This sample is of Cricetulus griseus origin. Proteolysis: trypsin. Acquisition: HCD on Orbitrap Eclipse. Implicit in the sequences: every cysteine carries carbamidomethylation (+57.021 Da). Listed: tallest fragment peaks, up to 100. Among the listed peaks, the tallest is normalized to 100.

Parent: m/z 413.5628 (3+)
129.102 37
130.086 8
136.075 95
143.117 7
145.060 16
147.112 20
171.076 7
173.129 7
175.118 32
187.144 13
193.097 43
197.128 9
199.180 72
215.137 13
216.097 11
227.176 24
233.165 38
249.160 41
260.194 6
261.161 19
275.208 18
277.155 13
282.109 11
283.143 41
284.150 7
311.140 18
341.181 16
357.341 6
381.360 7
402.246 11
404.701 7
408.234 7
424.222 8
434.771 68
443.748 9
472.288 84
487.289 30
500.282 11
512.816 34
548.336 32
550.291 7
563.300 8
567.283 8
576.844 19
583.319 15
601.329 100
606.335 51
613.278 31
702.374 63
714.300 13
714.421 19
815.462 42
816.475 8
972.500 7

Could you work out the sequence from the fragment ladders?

Since the precursor at m/z 413.5628 has charge 3+, its neutral mass is 1237.667 Da.

Here is the y series, read from the C-terminus and starting from water plus a proton (19.018):
y1 147.112: +128.094 = K
y2 275.208: +128.096 = K
y4 487.289: +212.081 = a mass that would fit D + P
y5 601.329: +114.040 = N
y6 702.374: +101.045 = T
y7 815.462: +113.088 = L/I
From the last y ion to the intact peptide (MH+): 423.21 = a gap of unknown composition

b series read N-terminus first; origin at a proton (1.007):
b2 261.161: +260.154 = a mass that would fit F + L/I
b3 424.222: +163.061 = Y

So far the sequence reads {260.154}YLTN{212.081}KK, with masses in place of the unread parts. I and L are not distinguished.

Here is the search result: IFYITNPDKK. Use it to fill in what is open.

260.154: IF, 260.152 by calculation
212.081: PD, 212.080 by calculation
Peptide mass: 1237.671 Da (calculated).

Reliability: confident
Peak labels: y1-H2O 129.102 | y1-NH3 130.086 | immonium Y 136.075 | y1 147.112 | a2 233.165 | b2 261.161 | y2 275.208 | PDK internal 341.181 | y7++ 408.234 | b3 424.222 | y4 487.289 | y9++ 563.300 | y5-H2O 583.319 | y5 601.329 | y6 702.374 | y7 815.462